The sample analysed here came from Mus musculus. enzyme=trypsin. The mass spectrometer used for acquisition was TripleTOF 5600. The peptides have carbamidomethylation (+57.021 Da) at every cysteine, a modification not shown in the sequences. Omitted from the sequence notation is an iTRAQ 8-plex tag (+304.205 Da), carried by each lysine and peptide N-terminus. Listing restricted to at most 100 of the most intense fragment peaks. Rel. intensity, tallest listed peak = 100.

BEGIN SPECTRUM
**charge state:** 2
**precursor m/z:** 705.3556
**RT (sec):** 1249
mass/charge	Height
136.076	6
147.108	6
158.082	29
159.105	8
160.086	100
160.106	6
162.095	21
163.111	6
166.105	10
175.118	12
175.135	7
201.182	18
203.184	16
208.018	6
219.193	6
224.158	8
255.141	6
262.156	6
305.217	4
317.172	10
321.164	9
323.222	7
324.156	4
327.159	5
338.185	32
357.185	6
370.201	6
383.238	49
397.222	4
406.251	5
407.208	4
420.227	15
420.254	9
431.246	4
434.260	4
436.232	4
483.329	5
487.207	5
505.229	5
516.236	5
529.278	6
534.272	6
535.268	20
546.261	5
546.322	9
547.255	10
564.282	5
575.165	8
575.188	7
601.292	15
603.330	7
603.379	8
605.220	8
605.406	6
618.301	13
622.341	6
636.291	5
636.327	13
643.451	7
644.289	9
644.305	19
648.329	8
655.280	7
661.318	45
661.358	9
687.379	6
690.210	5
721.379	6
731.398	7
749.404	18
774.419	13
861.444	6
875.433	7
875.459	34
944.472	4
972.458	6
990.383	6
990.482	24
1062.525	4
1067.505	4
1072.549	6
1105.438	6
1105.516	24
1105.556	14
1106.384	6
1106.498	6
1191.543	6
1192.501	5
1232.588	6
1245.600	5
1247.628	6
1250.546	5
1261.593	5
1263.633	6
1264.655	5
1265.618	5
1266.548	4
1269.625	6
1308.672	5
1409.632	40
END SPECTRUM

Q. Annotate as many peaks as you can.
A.
  136.076 Y immonium
  175.118 y1
  324.156 int PPE
  338.185 y2
  535.268 b2
  546.261 y4-H2O
  547.255 y4-NH3
  564.282 y4
  618.301 b3-H2O
  644.305 y5-NH3
  661.318 y5
  731.398 b4-H2O
  749.404 b4
  774.419 y6
  875.459 y7
  990.482 y8
  1072.549 b7

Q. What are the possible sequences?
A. DDTIPPEYR [probable]

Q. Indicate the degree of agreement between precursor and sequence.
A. The theoretical m/z is 705.3643, which gives an error of -12.4 ppm.